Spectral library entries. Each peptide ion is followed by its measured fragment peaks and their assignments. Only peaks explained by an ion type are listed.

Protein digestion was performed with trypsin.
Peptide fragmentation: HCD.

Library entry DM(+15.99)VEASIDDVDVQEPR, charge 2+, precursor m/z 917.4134
175.119 142 y1
199.071 63 b2-CH4SO
201.123 66 internal SI
229.117 85 internal VE
247.111 57 internal M(+15.99)V
263.069 999 b2
272.171 526 y2
300.155 112 internal VEA
334.143 60 a3
362.137 390 b3
401.215 132 y3
463.183 57 a4
491.180 283 b4
498.215 86 b5-CH4SO
529.276 182 y4
562.216 122 b5
628.339 345 y5
631.238 88 b6-H2O
649.248 74 b6
743.369 294 y6
842.440 226 y7
908.412 61 precursor-H2O++
957.465 291 y8
1072.487 826 y9
1185.570 432 y10
1272.604 772 y11
1343.643 586 y12
1454.663 105 y13-H2O
1472.683 360 y13
1571.746 147 y14
Probability: 99%

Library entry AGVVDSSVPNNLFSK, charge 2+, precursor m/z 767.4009
120.081 148 Imm-F
129.102 364 y1-H2O
147.113 88 y1
200.141 78 a3
228.134 449 b3
299.207 89 a4
327.203 70 b4
381.211 90 y3
439.230 81 internal PNNL
758.388 70 precursor-H2O++
819.436 999 y7
918.504 153 y8
1005.528 193 y9
1092.570 196 y10
1207.597 331 y11
1306.663 104 y12
Probability: 99%